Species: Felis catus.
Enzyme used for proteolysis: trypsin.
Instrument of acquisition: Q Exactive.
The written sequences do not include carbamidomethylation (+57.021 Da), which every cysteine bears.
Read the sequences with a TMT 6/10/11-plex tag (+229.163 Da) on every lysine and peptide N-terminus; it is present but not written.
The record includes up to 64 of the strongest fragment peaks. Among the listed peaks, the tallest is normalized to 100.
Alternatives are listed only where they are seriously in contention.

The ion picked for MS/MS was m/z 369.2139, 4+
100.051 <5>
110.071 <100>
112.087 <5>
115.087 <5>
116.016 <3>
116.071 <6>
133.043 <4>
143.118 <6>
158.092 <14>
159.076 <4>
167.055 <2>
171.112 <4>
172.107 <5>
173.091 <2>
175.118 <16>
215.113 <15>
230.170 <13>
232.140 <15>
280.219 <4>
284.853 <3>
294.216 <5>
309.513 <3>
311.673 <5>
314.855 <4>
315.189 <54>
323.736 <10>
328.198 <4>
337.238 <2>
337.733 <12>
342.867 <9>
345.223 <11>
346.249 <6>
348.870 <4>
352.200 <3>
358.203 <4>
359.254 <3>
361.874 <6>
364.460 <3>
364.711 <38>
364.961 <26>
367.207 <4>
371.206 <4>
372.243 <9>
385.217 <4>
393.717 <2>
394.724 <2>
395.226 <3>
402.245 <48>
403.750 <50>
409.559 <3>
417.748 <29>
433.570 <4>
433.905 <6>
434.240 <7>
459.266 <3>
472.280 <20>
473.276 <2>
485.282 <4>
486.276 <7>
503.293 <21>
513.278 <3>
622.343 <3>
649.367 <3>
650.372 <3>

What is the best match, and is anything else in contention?
KSCHTGLGR (near certain)

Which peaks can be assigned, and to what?
110.071: imm H
112.087: imm R-NH3
133.043: imm C(cam)
143.118: GL-CO internal
158.092: y1-NH3
159.076: TG internal
171.112: GL internal
175.118: y1
215.113: y2-NH3
230.170: whole tag
232.140: y2
294.216: b1++
311.673: y6-H2O++
328.198: y3-NH3
337.733: b2++
345.223: y3
358.203: b5+++
364.711: p-H2O++++
364.961: p-H2O++++ isotope
385.217: y4-NH3
402.245: y4
417.748: b3++
485.282: y5-H2O
486.276: b4++
503.293: y5
622.343: y6-H2O